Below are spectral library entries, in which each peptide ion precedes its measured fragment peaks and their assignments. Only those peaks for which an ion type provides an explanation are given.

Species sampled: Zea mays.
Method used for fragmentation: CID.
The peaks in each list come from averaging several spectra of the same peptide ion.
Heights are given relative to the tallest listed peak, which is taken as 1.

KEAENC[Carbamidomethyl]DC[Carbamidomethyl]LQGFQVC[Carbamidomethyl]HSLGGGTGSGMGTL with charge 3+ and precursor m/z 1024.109
<pre>
1391.047;0.15 b_26(2+)
1326.029;0.23 b_25(2+)+i
1325.549;0.15 b_25(2+)
1297.042;0.16 b_24(2+)
1224.999;0.44 b_22(2+)
1145.972;0.16 b_20(2+)
1117.462;0.20 b_19(2+)
1089.446;0.51 b_18(2+)+i
1088.958;0.33 b_18(2+)
1018.094;1.00 prec-H2O(3+)
975.935;0.18 y_20(2+)
894.382;0.39 y_11
876.367;0.13 y_11-H2O
790.813;0.29 b_13(2+)
726.776;0.17 b_12(2+)
723.322;0.29 y_8
622.276;0.39 y_7
565.252;0.45 y_6
478.218;0.38 y_5
458.220;0.13 b_4
233.147;0.16 y_2
</pre>
Probability correct: 99%

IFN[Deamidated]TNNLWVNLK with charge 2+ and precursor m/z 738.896
<pre>
1363.686;0.07 y_11
1216.613;0.68 y_10
1199.592;0.06 b_10-H2O
1101.593;0.12 y_9
1004.474;0.10 b_8
1000.544;0.29 y_8
886.498;0.16 y_7
818.399;0.15 b_7
801.364;0.09 b_7-NH3
772.467;0.21 y_6
730.373;0.20 prec-NH3(2+)
729.877;0.09 prec-H2O(2+)
705.312;0.11 b_6
688.284;0.07 b_6-NH3
682.343;1.00 y_11(2+)
677.309;0.07 a_6
673.337;0.17 y_11-H2O(2+)
659.376;0.70 y_5
609.317;0.12 y_10(2+)+i
608.808;0.09 y_10(2+)
600.298;0.12 y_10-NH3(2+)
477.229;0.13 b_4
473.302;0.27 y_4
374.233;0.26 y_3
261.155;0.22 b_2
233.160;0.20 a_2
</pre>
Probability correct: 99%

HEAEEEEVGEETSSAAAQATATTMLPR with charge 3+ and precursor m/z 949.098
<pre>
1268.486;0.16 b_11
1160.590;0.32 y_11
1139.433;0.37 b_10
1089.558;0.51 y_10
1010.393;0.21 b_9
978.393;0.24 b_19(2+)
953.370;0.78 b_8
890.462;1.00 y_8
854.302;0.48 b_7
843.834;0.31 b_16(2+)+i
843.332;0.24 b_16(2+)
834.326;0.17 b_16-H2O(2+)
799.306;0.42 b_15-H2O(2+)+i
798.807;0.38 b_15-H2O(2+)
789.419;0.66 y_7
763.288;0.27 b_14-H2O(2+)
725.265;0.25 b_6
719.774;0.33 b_13-H2O(2+)
718.380;0.53 y_6
685.261;0.47 b_12(2+)
634.738;0.25 b_11(2+)
617.336;0.46 y_5
596.220;0.25 b_5
385.250;0.22 y_3
272.166;0.25 y_2
</pre>
Probability correct: 99%